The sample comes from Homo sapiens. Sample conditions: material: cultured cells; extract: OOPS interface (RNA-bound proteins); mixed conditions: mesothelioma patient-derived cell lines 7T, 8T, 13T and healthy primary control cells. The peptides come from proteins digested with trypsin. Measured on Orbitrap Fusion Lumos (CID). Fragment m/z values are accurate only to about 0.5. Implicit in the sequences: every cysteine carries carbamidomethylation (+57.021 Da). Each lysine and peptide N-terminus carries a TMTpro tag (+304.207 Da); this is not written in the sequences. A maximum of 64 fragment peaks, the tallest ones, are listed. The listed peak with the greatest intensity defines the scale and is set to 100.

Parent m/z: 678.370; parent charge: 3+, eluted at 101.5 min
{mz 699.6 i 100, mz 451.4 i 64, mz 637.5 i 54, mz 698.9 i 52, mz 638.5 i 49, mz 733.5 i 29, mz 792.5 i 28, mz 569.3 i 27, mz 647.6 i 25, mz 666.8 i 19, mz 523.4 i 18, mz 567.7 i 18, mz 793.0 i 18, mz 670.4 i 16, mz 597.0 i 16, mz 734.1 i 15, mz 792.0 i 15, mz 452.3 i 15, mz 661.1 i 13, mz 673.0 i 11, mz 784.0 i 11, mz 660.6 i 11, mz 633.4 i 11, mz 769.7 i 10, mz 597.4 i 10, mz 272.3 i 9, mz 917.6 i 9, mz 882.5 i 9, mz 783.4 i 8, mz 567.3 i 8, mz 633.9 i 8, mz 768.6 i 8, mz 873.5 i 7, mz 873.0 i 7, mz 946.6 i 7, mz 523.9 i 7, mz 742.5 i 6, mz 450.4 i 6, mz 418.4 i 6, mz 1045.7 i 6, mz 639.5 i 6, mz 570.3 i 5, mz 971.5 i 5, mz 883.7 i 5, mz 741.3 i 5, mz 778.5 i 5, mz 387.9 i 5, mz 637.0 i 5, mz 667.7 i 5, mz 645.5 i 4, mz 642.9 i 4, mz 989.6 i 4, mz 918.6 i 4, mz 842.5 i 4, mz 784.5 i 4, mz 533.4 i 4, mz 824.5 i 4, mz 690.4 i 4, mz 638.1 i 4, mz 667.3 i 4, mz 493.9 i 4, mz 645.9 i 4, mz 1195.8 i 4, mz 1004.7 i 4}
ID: IDPSSLSFNMWK (99%)
Modified residues: only the fixed ones
Calculated monoisotopic mass: 2032.0949 Da
Explained intensity: 32%
Backbone bonds with an ion: 8 of 11
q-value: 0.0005
Protein match: Scavenger receptor class B member 1 (SCARB1, Q8WTV0)
Residues: 46-57
Taxon: Homo sapiens
Measured neutral mass: 2032.088 Da
Interpreted peaks:
b1 418.4
b6-H2O++ 450.4
y1 451.4
y1 isotope 452.3
b7-H2O++ 493.9
b2 533.4
b8-H2O++ 567.3
b9++ 633.4
y2 637.5
b10++ 698.9
y3 768.6
b11++ 792.0
y4 882.5
y4 isotope 883.7
b6 917.6
b6 isotope 918.6
b7 1004.7